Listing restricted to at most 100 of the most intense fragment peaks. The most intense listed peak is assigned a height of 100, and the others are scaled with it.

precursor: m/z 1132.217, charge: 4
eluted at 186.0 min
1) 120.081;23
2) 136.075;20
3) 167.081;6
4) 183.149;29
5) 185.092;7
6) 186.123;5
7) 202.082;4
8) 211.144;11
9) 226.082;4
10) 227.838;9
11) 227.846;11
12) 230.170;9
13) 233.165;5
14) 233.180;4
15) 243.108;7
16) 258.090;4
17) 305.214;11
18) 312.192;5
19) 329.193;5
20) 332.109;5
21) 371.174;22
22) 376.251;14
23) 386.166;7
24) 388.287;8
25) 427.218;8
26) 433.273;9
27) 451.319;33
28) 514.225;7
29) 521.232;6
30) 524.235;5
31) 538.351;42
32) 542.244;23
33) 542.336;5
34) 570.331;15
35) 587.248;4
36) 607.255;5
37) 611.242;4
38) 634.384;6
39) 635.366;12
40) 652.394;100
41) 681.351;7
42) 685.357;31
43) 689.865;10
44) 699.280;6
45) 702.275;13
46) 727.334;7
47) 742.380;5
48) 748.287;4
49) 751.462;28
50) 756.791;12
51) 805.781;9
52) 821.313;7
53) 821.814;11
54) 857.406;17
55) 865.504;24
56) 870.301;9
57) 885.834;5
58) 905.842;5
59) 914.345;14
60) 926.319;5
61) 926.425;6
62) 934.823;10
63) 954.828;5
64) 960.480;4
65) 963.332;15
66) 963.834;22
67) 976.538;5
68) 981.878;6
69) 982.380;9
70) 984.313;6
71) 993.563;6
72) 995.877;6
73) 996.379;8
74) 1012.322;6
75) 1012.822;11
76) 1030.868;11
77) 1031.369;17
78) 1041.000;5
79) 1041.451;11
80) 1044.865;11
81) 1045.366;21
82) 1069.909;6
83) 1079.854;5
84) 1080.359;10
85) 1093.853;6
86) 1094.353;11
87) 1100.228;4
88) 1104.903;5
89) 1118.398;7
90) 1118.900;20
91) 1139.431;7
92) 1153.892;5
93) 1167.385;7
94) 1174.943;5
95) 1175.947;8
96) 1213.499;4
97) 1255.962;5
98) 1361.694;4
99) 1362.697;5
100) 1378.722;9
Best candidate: (tmtpro)-AGHDGDS(ph)DGDS(ph)DDEEGYFIC(cam)PITDDPSSNQNVNSK(tmtpro) (confidence 99%)
Calculated mass: 4524.8347 Da; Intensity explained: 72%; Source protein: Eukaryotic elongation factor 2 kinase (EEF2K, O00418); Residues: 21-55; Order taken from the database: S7-D8, G9-G16, I19-C20, P21-D25, P26-N29
Peak identities: 120.08 is imm F | 136.08 is imm Y | 167.08 is int PS-H2O | 183.15 is int PI-CO | 185.09 is int PS | 202.08 is int SN | 211.14 is int PI | 243.11 is int NQ | 258.09 is int C(cam)P | 305.21 is tag ion | 312.19 is int PIT | 332.11 is int TDD | 371.17 is int IC(cam)P | 376.25 is b1 | 386.17 is int PSSN | 427.22 is int PITD | 433.27 is b2 | 451.32 is y1 | 514.23 is int PSSNQ | 521.23 is b8-H3PO4²⁺ | 538.35 is y2 | 542.24 is int PITDD | 542.34 is a3 | 570.33 is b3 | 607.26 is b10-H3PO4²⁺ | 634.38 is y3-H2O | 635.37 is y3-NH3 | 652.39 is y3 | 681.35 is y10-NH3²⁺ | 685.36 is b4 | 689.87 is y10²⁺ | 742.38 is b5 | 751.46 is y4 | 805.78 is b13-H3PO4²⁺ | 857.41 is b6 | 865.50 is y5 | 870.30 is b14-H3PO4²⁺ | 926.43 is b7-H3PO4 | 934.82 is b15-H3PO4²⁺ | 960.48 is y15²⁺ | 963.33 is b16-H3PO4²⁺ | 963.83 is b16-H3PO4²⁺ M+1 | 976.54 is y6-NH3 | 993.56 is y6 | 1012.32 is b16²⁺ | 1012.82 is b16²⁺ M+1 | 1041.45 is b8-H3PO4 | 1044.87 is b17-H3PO4²⁺ | 1045.37 is b17-H3PO4²⁺ M+1 | 1093.85 is b17²⁺ | 1094.35 is b17²⁺ M+1 | 1118.40 is b18-H3PO4²⁺ | 1139.43 is b8 | 1167.39 is b18²⁺ | 1174.94 is b19-H3PO4²⁺ | 1213.50 is b10-H3PO4 | 1361.69 is y10-NH3 | 1362.70 is y10-NH3 M+1 | 1378.72 is y10

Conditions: This one is from Homo sapiens. Sample conditions: method: TMTpro 18-plex, Orbitrap HCD MS2. Proteins were digested with trypsin. MS/MS fragmentation: HCD.